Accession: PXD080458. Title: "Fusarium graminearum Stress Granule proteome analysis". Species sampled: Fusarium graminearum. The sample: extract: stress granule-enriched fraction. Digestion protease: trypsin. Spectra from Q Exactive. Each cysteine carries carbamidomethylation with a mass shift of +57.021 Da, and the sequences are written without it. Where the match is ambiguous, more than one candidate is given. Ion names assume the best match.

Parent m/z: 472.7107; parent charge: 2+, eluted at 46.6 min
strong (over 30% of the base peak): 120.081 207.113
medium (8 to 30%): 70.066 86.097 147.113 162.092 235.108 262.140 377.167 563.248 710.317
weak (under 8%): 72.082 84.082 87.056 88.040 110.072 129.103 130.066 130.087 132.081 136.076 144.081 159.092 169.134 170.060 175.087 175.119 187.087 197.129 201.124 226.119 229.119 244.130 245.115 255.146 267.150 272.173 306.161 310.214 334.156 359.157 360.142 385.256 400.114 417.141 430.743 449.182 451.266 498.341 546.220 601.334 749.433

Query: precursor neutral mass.
Subtract 1.00728 from the m/z and multiply the result by 2: 943.407 Da.

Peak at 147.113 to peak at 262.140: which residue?
Taking the difference yields 115.027, in agreement with aspartate (D), residue mass 115.027.

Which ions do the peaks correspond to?
147.113 = y1, 262.140 = y2, 377.167 = y3, 563.248 = y4, 710.317 = y5, 235.108 = b2, 129.103 = y1-H2O, 130.087 = y1-NH3, 244.130 = y2-H2O, 245.115 = y2-NH3, 359.157 = y3-H2O, 360.142 = y3-NH3, 546.220 = y4-NH3, 207.113 = a2, 306.161 = int(FW-CO), 334.156 = int(FW), 417.141 = int(WDD), 449.182 = int(FWD), 84.082 = Imm-K-NH3, 88.040 = Imm-D, 120.081 = Imm-F, 159.092 = Imm-W

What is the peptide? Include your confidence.
SFFWDDK (prob. 0.99)

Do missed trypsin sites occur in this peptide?
No.

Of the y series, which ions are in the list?
y1, y2, y3, y4 and y5.

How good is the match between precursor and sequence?
Calculated m/z 472.7111 implies an error of -0.8 ppm.

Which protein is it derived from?
Methyltransferase (FUG_LOCUS220780, A0A4U9EWZ7, Gibberella zeae), residues 243 to 249.